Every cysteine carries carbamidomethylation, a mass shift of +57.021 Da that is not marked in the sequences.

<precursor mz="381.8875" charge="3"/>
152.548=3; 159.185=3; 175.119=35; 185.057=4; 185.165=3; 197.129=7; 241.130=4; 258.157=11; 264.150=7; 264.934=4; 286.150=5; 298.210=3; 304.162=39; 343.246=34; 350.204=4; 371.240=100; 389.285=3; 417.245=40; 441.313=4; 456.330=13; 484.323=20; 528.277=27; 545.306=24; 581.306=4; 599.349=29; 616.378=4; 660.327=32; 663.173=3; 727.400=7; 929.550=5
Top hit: RTLIDQLER (99%)
Modifications: none
Formula: C48H86N16O16
Calculated mass: 1142.6408 Da
Precursor error: -0.1 ppm
Matched intensity: 89%
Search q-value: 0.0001
Organism: Caenorhabditis elegans
Assigned peaks: {"175.119": "y1", "241.130": "b2-NH3", "258.157": "b2", "264.150": "y4-H2O^2", "286.150": "y2-H2O", "304.162": "y2", "343.246": "a3", "371.240": "b3", "417.245": "y3", "456.330": "a4", "484.323": "b4", "528.277": "y4-NH3", "545.306": "y4", "599.349": "b5", "660.327": "y5", "727.400": "b6"}

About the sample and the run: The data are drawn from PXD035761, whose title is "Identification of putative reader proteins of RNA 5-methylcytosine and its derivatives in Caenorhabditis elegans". Sampled organism(s): Caenorhabditis elegans. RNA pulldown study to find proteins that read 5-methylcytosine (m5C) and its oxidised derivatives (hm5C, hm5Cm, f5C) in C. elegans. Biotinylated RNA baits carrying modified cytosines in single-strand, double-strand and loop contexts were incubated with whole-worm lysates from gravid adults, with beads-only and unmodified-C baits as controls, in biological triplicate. Experimental condition: material: whole worm lysate, RNA bait pulldown; time: gravid adult; medium: NGM plates with E. coli HB101. Digestion of the proteins employed trypsin. The measurements were made on Q Exactive. The peak lists were processed by MaxQuant, which moves fragments of known charge to their 1+ m/z.